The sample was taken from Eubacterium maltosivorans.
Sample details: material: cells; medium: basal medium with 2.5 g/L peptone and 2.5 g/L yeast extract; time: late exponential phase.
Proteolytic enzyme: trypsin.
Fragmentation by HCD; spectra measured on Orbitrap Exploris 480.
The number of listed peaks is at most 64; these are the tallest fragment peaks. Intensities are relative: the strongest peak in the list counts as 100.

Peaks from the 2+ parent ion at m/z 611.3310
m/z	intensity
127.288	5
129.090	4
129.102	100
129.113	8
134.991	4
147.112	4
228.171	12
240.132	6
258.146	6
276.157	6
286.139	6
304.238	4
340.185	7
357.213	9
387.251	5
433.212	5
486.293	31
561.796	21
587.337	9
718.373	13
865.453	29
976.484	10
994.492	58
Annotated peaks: 147.11 = y1; 276.16 = y2; 486.29 = y4; 587.34 = y5; 718.37 = y6; 865.45 = y7; 994.49 = y8; 561.80 = y9^2; 228.17 = b2; 357.21 = b3; 129.10 = y1-H2O; 258.15 = y2-H2O; 976.48 = y8-H2O; 340.19 = b3-NH3
Candidate peptides: {"VKEFMTPLEK": "99%"}
PTMs: none
Molecular formula: C56H92N12O16S
Intensity explained: 87%
Bond coverage: 8 of 9
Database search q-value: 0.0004
Species: Eubacterium maltosivorans